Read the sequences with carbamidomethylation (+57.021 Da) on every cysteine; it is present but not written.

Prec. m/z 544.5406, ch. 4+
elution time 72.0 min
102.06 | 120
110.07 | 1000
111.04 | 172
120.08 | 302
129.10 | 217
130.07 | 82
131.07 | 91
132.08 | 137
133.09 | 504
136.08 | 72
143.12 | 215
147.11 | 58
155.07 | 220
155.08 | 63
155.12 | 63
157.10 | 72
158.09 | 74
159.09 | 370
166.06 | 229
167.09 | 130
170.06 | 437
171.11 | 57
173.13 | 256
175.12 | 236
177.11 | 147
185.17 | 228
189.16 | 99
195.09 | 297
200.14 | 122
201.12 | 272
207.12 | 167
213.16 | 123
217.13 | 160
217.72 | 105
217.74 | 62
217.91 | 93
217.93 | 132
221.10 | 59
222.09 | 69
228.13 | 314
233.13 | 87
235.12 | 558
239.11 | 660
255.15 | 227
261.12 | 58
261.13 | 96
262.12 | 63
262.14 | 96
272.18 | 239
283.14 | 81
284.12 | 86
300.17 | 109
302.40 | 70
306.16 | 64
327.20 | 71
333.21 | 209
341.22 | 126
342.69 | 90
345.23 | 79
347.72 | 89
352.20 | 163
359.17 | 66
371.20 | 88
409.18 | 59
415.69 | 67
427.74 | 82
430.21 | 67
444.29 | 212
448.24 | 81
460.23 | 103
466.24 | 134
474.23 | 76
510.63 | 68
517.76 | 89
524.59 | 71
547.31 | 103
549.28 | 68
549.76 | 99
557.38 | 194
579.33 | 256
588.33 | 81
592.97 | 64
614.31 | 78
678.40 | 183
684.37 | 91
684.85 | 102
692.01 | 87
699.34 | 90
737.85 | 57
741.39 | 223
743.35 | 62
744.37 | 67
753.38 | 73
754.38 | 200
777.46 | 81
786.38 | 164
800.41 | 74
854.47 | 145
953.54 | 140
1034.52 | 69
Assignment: WLVLGTHTSDEQNHLVVAR - 0.98
Mods: none
Chemical formula: C96H151N29O29
Precursor error: +4.6 ppm
Intensity explained: 20%
Cleavages seen: 9 of 18
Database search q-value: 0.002
From protein: Histone-binding protein RBBP7 (RBBP7, Q16576)
Protein's organism: Homo sapiens
Precursor neutral mass: 2174.133 Da
Order taken from the database: W1-L2, L4-T6, T8-N13, V17-A18
Peak labels: 102.06 [immonium E]; 110.07 [immonium H]; 158.09 [y1-NH3]; 159.09 [immonium W]; 175.12 [y1]; 272.18 [a2]; 300.17 [b2]; 345.23 [y3]; 347.72 [y6++]; 444.29 [y4]; 557.38 [y5]; 592.97 [y16+++]; 684.85 [y12++]; 744.37 [y13-H2O++]; 753.38 [y13++]

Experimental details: The sample is from Homo sapiens. Sample details: strain: U2OS; material: cells; treatment: MG132 (proteasome inhibitor); dose: 10 µM; time: 4 h; medium: DMEM with 10% fetal bovine serum; extract: diGly (K-ε-GG) antibody enrichment; fraction: pool P1. The proteins underwent trypsin digestion. Fragmentation was carried out by HCD, with Q Exactive as the instrument.